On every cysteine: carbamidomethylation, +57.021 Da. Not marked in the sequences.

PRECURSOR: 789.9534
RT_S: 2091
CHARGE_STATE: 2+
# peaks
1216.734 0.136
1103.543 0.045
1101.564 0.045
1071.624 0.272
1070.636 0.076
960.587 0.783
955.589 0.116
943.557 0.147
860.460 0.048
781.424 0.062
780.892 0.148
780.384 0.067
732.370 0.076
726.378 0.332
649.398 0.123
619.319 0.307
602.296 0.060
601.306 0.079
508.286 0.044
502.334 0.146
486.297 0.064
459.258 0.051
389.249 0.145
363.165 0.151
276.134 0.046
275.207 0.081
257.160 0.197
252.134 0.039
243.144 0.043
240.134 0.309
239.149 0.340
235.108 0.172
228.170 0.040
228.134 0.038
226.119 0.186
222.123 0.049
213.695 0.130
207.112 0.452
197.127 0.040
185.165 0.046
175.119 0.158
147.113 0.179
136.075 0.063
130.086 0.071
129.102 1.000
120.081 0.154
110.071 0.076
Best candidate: SFQKQPTIFLNKK [high]
Formula: C74H119N19O19
Explained intensity: 69%
Bond coverage: 8 of 12
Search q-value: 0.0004
From protein: Small ribosomal subunit protein uS17 (DPMN_011404, A0A9D4S2G2)
Assigned peaks:
- 147.113: y1
- 275.207: y2
- 389.249: y3
- 502.334: y4
- 649.398: y5
- 960.587: y8
- 1216.734: y10
- 235.108: b2
- 363.165: b3
- 619.319: b5
- 129.102: y1-H2O
- 130.086: y1-NH3
- 943.557: y8-NH3
- 1070.636: y9-H2O
- 1071.624: y9-NH3
- 601.306: b5-H2O
- 602.296: b5-NH3
- 207.112: a2
- 226.119: int QP
- 228.134: int LN
- 243.144: int NK
- 257.160: int QK
- 276.134: int FQ
- 459.258: int PTIF
- 120.081: imm(F)

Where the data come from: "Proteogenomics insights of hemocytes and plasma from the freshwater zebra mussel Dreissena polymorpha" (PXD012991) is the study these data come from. Organism: Dreissena polymorpha. Protein cleavage by trypsin. Tandem mass spectra were obtained on Q Exactive.